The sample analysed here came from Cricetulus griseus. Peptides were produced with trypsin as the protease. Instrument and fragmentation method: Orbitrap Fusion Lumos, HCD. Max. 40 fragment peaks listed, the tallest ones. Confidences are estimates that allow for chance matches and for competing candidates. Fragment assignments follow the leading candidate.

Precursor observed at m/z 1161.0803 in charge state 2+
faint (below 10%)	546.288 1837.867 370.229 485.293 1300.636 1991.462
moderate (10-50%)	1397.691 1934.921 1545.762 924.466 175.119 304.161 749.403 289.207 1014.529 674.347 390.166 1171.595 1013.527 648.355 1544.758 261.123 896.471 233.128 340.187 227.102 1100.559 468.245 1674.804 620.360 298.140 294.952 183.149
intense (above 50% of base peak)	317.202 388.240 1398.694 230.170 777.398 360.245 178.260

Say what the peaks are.
y1 at 175.119 | y2 at 304.161 | y4 at 546.288 | y5 at 674.347 | y8 at 1013.527 | y9 at 1100.559 | y10 at 1171.595 | y11 at 1300.636 | y12 at 1397.691 | y13 at 1544.758 | b1 at 317.202 | b2 at 388.240 | b3 at 485.293 | b4 at 648.355 | b5 at 777.398 | b6 at 924.466 | b2-H2O at 370.229 | a1 at 289.207 | a2 at 360.245 | a4 at 620.360 | a5 at 749.403 | a6 at 896.471 | int(PE) at 227.102 | int(PY-CO) at 233.128 | int(PY) at 261.123 | int(PEA) at 298.140 | int(PIE) at 340.187 | int(PYE) at 390.166 | int(PIEQ) at 468.245 | intact tag at 230.170 | y8 13C at 1014.529 | y12 13C at 1398.694

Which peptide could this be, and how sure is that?
[TMT6plex]-SAPYEFPEASPIEQLEER
Match confidence: 99%

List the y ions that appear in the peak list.
y1, y2, y4, y5, y8, y9, y10, y11, y12 and y13.

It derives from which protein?
AMP deaminase (H671_1g2856, A0A061IID6), residues 87 to 104; number of other genes with the same peptide: 1.

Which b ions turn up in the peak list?
b1, b2, b3, b4, b5 and b6.

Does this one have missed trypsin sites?
No.